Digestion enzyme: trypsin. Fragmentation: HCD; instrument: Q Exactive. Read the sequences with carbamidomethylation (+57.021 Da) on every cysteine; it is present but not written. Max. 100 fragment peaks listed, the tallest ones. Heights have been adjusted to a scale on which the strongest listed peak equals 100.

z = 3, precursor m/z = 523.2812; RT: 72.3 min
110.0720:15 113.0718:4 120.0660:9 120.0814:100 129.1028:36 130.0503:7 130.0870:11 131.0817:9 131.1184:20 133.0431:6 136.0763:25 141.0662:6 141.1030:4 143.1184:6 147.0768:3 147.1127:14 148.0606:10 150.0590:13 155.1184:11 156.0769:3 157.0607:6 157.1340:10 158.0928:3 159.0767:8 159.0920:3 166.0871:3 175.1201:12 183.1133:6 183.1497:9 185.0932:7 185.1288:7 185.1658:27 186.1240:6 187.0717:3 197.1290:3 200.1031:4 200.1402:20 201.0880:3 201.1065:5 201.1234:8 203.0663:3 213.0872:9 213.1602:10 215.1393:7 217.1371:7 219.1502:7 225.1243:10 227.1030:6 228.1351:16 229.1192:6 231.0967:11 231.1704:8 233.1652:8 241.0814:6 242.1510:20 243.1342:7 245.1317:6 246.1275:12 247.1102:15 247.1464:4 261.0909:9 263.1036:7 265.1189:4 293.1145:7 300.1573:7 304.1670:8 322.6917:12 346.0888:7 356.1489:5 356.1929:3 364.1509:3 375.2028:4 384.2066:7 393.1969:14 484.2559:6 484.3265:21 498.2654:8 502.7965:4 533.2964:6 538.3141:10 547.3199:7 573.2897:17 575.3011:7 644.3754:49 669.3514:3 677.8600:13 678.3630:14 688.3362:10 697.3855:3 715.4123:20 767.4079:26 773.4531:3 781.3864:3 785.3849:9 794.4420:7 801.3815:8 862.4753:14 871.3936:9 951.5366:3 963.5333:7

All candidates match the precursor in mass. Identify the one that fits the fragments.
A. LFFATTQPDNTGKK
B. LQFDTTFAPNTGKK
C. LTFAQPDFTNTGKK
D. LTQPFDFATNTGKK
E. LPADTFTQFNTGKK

B: LQFDTTFAPNTGKK.

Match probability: 99%
Fragment assignments: 120.08: F immonium, 129.10: y(1)-H2O, 130.09: y(1)-NH3, 147.11: y(1), 225.12: b(2)-NH3, 242.15: b(2), 322.69: y(6)++, 364.15: internal FDT, 498.27: internal PNTGK, 547.32: y(5), 644.38: y(6), 688.34: b(6)-H2O, 715.41: y(7), 862.48: y(8), 963.53: y(9)